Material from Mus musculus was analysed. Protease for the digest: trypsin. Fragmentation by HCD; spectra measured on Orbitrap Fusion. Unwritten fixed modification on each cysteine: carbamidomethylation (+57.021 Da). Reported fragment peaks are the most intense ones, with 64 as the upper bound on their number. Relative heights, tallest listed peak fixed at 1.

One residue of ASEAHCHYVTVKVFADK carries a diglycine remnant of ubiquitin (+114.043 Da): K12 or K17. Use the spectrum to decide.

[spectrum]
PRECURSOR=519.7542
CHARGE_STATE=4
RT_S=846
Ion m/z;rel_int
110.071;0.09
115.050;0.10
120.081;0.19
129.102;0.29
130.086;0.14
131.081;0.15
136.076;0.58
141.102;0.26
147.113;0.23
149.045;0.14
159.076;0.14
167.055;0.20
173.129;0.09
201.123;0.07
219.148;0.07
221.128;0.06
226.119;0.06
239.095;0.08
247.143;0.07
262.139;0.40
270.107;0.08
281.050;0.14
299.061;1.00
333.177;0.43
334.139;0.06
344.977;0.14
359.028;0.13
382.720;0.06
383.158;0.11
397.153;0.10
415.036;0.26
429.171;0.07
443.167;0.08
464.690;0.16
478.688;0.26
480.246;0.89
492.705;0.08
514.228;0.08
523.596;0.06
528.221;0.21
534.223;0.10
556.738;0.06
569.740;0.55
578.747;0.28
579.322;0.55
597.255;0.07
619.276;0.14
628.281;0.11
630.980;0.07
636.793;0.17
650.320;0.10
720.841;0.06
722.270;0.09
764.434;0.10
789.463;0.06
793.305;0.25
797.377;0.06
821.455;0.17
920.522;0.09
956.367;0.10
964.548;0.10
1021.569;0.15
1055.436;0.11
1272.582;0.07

Modified at K12: ASEAHCHYVTVK[GG]VFADK. When tested against y2 at 262.139, y3 at 333.177 and y4 at 480.246, the placement at K12 holds and the placement at K17 does not.

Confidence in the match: 0.99
Assigned peaks:
- 480.246: y4
- 136.076: imm Y
- 569.740: b10-H2O^2+
- 333.177: y3
- 262.139: y2
- 129.102: y1-H2O
- 578.747: b10^2+
- 478.688: b8^2+
- 793.305: b7
- 147.113: y1
- 528.221: b9^2+
- 120.081: imm F
- 821.455: y6
- 131.081: a2
- 1021.569: y8
- 619.276: b11-H2O^2+
- 130.086: y1-NH3
- 159.076: b2
- 628.281: b11^2+
- 1055.436: b9
- 956.367: b8
- 397.153: b7^2+
- 110.071: imm H
- 173.129: VT-CO internal
- 920.522: y7
- 270.107: b3-H2O
- 201.123: VT internal
- 219.148: VF-CO internal
- 247.143: VF internal
- 334.139: FAD internal